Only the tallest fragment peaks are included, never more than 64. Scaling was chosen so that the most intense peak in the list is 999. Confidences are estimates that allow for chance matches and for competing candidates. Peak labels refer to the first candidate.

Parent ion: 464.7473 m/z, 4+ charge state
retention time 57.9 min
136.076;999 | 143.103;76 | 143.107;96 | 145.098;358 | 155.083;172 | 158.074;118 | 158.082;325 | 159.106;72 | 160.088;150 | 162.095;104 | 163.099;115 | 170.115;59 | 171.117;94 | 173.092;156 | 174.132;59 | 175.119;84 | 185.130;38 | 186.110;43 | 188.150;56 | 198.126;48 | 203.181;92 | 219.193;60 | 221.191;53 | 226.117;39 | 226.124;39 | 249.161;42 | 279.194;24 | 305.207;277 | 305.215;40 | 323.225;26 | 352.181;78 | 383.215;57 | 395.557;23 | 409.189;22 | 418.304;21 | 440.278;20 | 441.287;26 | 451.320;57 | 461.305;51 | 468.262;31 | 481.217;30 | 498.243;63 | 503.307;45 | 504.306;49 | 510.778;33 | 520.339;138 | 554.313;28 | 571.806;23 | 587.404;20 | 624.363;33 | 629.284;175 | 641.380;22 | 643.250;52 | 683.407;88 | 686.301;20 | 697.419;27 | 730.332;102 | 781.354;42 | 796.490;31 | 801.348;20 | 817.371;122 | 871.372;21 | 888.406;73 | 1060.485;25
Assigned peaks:
175.119 → y1 +R
383.215 → y3 +HA
498.243 → y4 +D
629.284 → y5 +M
730.332 → y6 +T
817.371 → y7 +S
409.189 → y7(2+)
888.406 → y8 +A
1060.485 → y10 +AT
520.339 → b2 +SK[iTRAQ8plex]
683.407 → b3 +Y
796.490 → b4 +L
481.217 → y4-17
871.372 → y8-17
503.307 → b2-17
136.076 → immonium Y
305.215 → tag ion
Hits:
* SK[iTRAQ8plex]YLATASTMDHAR (99%)
Matched intensity: 38%
Backbone bonds with an ion: 10 of 13
From protein: Myelin basic protein (Mbp, P04370)
Taxon: Mus musculus
Measured neutral mass: 1854.960 Da
Residues whose order the peaks leave open: S1-K2, A5-T6, H12-A13

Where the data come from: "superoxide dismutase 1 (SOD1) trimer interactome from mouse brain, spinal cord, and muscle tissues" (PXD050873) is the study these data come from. The sample comes from Mus musculus. The study seeks proteins that bind SOD1 oligomers (trimers) in mouse tissues. Purified SOD1 proteins were coupled to magnetic beads and used as bait in pull-downs from wild-type mouse brain, spinal cord and skeletal muscle lysates, and bound proteins were identified by mass spectrometry; the runs here cover spinal cord and skeletal muscle pull-downs with two SOD1 mutant baits. For digestion, trypsin was used. MS instrument: 5800 TOF/TOF.